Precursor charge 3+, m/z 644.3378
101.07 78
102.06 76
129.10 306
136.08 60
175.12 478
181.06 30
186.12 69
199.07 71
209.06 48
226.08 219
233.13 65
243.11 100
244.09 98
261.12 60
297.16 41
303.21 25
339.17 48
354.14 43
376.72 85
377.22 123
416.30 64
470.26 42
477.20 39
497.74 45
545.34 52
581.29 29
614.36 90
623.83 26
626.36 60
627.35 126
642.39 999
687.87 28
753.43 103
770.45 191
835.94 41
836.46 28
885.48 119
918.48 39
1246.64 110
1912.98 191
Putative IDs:
  ENQGKKPYTDQPEIKR [0.99]
Monoisotopic mass: 1929.9908 Da
Cleavages seen: 10 of 15
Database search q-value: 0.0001
Species: Bacillus subtilis
Precursor neutral mass: 1929.992 Da
Marked peaks:
101.07 78 imm(Q)
102.06 76 a1
129.10 306 ?
136.08 60 imm(Y)
175.12 478 y1
181.06 30 ?
186.12 69 internal GK
199.07 71 ?
209.06 48 ?
226.08 219 b2-18
233.13 65 internal PY-28
243.11 100 internal NQ
244.09 98 b2
261.12 60 internal PY
297.16 41 ?
303.21 25 y2
339.17 48 ?
354.14 43 b3-18
376.72 85 y6-18^2+
377.22 123 y6-17^2+
416.30 64 y3
470.26 42 ?
477.20 39 internal PYTD
497.74 45 ?
545.34 52 y4
581.29 29 b10^2+
614.36 90 ?
623.83 26 y10^2+
626.36 60 ?
627.35 126 ?
642.39 999 y5
687.87 28 y11^2+
753.43 103 y6-17
770.45 191 y6
835.94 41 y14-17^2+
836.46 28 ?
885.48 119 y7
918.48 39 ?
1246.64 110 y10
1912.98 191 ?

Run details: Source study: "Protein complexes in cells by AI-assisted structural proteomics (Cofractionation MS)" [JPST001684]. Source species: Bacillus subtilis subsp. subtilis str. 168. The sample: strain: 168. The proteins underwent trypsin digestion. Mass spectrometer used: Q Exactive.